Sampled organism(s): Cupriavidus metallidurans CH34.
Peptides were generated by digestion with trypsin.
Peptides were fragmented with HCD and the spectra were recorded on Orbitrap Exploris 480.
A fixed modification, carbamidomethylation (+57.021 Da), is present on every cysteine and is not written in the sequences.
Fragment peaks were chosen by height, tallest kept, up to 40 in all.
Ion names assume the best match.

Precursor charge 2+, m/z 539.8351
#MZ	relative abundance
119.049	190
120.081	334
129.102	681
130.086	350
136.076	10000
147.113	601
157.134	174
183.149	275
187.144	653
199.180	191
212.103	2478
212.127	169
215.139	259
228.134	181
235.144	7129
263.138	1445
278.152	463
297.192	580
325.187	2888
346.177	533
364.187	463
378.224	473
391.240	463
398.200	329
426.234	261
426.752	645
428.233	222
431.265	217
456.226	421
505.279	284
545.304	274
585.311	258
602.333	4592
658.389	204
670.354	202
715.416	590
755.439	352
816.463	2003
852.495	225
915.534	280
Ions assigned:
m/z 545.304: y5
m/z 658.389: y6 +L
m/z 755.439: y7 +P
m/z 378.224: y7^2
m/z 852.495: y8 +P
m/z 426.752: y8^2
m/z 199.180: a2
Ranked matches:
* LIPPLGAEIR	high
Modifications: none | Chemical formula: C50H87N13O13 | Theoretical neutral mass: 1077.6546 Da | Explained intensity: 6% | Backbone bonds with an ion: 4 of 9 | From protein: DUF2950 domain-containing protein (Rmet_1696, Q1LMP9) | Position in protein: 68-77 | Organism: Cupriavidus metallidurans | Measured neutral mass: 1077.656 Da
Likely interfering peptide: YVTLPNIMK (2+), giving y1 147.113, b2 263.138, y2 278.152, b3 364.187, y3 391.240, y4 505.279, y5 602.333, y6 715.416, y7 816.463, y8 915.534